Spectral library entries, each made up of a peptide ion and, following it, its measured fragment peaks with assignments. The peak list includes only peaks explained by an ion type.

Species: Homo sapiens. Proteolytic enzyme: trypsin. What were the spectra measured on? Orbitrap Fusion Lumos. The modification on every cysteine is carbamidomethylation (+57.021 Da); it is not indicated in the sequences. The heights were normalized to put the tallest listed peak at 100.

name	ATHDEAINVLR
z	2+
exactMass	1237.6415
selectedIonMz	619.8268
(175.118, 88) (y1+) | (271.177, 15) (y2-NH3+) | (501.315, 14) (y4+) | (533.785, 84) (y9++) | (584.306, 16) (y10++) | (614.401, 13) (y5+)
(685.441, 19) (y6+) | (814.478, 51) (y7+) | (929.504, 100) (y8+)
How sure: firm

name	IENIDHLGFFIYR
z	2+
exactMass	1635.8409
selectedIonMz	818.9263
(136.076, 91) (immonium Y) | (175.119, 86) (y1+) | (243.132, 70) (b2+) | (357.175, 64) (b3+) | (802.422, 76) (y6+) | (915.500, 93) (y7+)
(1052.567, 100) (y8+) | (1167.608, 79) (y9+)
How sure: firm